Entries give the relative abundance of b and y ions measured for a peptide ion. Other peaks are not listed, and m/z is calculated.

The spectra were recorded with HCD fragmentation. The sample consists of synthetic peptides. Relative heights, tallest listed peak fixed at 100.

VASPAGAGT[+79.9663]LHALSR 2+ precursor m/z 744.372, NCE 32
171.113	40	b2
175.119	26	y1
258.145	22	b3
262.151	19	y2
355.198	4	b4
375.235	13	y3
426.235	3	b5
446.272	29	y4
483.256	16	b6
503.247	4	y9(2+)
531.758	21	y10(2+)
554.293	7	b7
583.331	50	y5
615.803	100	y12(2+)
659.319	40	y13(2+)
696.415	32	y6
877.429	4	y7
934.451	18	y8
1005.488	10	y9
1062.509	30	y10
1230.599	18	y12
1317.631	5	y13

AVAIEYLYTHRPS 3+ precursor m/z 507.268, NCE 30
106.050	25	y1
171.113	57	b2
203.103	25	y2
242.150	15	b3
248.635	2	y4(2+)
299.159	2	y5(2+)
355.234	1	b4
359.204	14	y3
380.690	7	y6(2+)
437.233	8	y7(2+)
496.263	19	y4
518.764	25	y8(2+)
583.285	39	y9(2+)
597.310	33	y5
639.828	26	y10(2+)
675.346	100	y11(2+)
724.880	4	y12(2+)
760.374	55	y6
873.458	26	y7
1036.521	17	y8
1165.564	11	y9

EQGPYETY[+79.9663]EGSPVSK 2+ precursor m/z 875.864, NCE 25
147.113	3	y1
234.145	17	y2
258.108	12	b2
430.266	48	y4
517.298	5	y5
574.320	16	y6
670.276	3	y11(2+)
703.362	19	y7
718.803	48	y12(2+)
747.313	100	y13(2+)
811.343	4	y14(2+)
946.392	30	y8
1047.439	71	y9
1176.482	22	y10
1321.462	3	b11
1339.545	8	y11
1436.598	13	y12
1493.620	24	y13

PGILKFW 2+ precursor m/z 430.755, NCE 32
155.081	100	b2
205.097	60	y1
268.166	88	b3
352.166	55	y2
381.250	26	b4
480.261	39	y3
593.345	26	y4
656.413	6	b6
706.429	6	y5
763.450	21	y6

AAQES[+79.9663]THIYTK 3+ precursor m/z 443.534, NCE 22
143.081	94	b2
147.113	9	y1
248.160	9	y2
271.140	14	b3
381.711	8	y6(2+)
400.183	3	b4
411.224	39	y3
465.210	15	y7(2+)
524.308	8	y4
529.731	28	y8(2+)
593.761	79	y9(2+)
629.279	100	y10(2+)
661.367	3	y5
762.414	4	y6
929.413	6	y7
1058.455	2	y8